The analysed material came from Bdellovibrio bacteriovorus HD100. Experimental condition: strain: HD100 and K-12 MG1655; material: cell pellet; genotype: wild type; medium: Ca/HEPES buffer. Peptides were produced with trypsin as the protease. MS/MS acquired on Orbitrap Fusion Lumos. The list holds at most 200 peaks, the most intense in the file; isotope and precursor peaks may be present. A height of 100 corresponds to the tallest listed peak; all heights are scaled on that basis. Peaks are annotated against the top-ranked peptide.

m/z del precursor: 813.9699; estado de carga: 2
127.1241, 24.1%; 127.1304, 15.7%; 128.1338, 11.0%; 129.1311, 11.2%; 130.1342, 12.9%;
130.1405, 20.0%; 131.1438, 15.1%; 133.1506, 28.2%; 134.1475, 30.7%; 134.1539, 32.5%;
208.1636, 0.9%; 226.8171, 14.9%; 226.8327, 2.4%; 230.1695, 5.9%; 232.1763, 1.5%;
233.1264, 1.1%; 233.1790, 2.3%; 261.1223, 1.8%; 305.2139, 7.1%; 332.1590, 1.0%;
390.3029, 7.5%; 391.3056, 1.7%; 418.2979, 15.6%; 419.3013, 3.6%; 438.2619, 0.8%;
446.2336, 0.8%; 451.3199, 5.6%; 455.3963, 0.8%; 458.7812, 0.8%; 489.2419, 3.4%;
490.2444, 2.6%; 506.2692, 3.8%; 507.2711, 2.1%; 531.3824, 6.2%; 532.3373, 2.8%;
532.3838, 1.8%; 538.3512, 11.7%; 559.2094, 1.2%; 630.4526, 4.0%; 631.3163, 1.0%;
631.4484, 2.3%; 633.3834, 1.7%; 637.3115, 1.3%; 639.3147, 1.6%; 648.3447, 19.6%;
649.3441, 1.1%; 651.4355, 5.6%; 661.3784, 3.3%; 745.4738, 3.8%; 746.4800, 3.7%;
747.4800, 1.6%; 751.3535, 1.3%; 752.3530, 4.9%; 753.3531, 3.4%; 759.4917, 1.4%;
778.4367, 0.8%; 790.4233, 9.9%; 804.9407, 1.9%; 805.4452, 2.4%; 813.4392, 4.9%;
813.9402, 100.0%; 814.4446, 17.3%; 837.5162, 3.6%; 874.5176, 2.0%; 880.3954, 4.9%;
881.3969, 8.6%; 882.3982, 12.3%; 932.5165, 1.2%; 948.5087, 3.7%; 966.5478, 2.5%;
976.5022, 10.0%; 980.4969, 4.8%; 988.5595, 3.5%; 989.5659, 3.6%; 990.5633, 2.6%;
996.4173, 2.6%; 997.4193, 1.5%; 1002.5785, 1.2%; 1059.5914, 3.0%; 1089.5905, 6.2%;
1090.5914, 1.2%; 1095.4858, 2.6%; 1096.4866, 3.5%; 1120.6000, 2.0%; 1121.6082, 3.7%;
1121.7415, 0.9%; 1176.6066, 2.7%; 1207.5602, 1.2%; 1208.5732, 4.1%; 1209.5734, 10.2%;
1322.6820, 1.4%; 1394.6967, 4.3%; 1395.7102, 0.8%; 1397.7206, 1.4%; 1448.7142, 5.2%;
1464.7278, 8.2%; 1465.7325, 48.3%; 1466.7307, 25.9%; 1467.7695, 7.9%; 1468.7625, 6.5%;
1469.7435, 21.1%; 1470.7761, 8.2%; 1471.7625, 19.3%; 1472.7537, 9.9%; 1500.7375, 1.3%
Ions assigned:
134.1539 reporter
134.1475 reporter
133.1506 reporter
127.1241 reporter
130.1405 reporter
127.1304 reporter
418.2979 b1
131.1438 reporter
130.1342 reporter
538.3512 y2
129.1311 reporter
128.1338 reporter
976.5022 b5
790.4233 b4
390.3029 a1
305.2139 intact tag
1089.5905 b6
651.4355 y3
451.3199 y1
948.5087 a5
419.3013 b1 13C
837.5162 y4
661.3784 b3
532.3373 b2
1176.6066 b7
966.5478 y5
805.4452 precursor-NH3^2
391.3056 a1 13C
633.3834 a3
1090.5914 b6 13C
559.2094 int(NEEW)
Call: [+304.2071]-LNEEWISK[+304.2071]
Assignment confidence: near certain, 99%
Modifications: a TMTpro tag on the N-terminus and a TMTpro tag on K8 | Elemental formula: C62[13C]14H121N13[15N]4O21 | Precursor error: -1.3 ppm | Matched intensity: 39% | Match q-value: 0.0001 | Protein's organism: Bdellovibrio bacteriovorus | Observed mass: 1625.925 Da
Apparently also in the isolation window: [+304.2071]-ILVDENMPYAR, 2+, precursor 812.94. Ions: y4 506.2692, b2 531.3824, b3 630.4526, y5 637.3115, b4 745.4738, y6 751.3535, b5 874.5176, y7 880.3954, b6 988.5595